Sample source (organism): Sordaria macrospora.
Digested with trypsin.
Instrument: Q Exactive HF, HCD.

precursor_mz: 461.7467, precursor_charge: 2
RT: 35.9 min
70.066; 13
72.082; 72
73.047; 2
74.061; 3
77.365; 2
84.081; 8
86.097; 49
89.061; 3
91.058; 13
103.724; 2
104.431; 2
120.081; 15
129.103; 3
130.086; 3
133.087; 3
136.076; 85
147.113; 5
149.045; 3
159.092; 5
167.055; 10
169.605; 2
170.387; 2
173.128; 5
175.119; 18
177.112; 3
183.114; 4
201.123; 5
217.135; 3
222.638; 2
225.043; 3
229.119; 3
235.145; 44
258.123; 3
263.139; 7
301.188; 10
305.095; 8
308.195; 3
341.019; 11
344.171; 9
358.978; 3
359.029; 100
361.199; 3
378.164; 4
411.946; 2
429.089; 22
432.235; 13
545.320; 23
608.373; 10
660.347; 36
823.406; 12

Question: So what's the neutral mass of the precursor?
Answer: 921.479 Da. Working: subtract the proton mass 1.00728 from the m/z, then multiply by 2.

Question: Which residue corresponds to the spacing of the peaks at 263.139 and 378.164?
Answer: With a residue mass of 115.027, aspartate (D) matches the gap of 115.025.

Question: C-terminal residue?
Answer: R, arginine.

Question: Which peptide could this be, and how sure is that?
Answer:
* VYDLAWR: 0.90

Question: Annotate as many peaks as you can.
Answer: y1 = 175.119, y2 = 361.199, y3 = 432.235, y4 = 545.320, y5 = 660.347, y6 = 823.406, b2 = 263.139, b3 = 378.164, y2-NH3 = 344.171, a2 = 235.145, internal DL-CO = 201.123, internal DL = 229.119, internal AW = 258.123, V immonium = 72.082, L/I immonium = 86.097, Y immonium = 136.076, W immonium = 159.092

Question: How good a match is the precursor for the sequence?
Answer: m/z calculated: 461.7427. Resulting error: +8.7 ppm.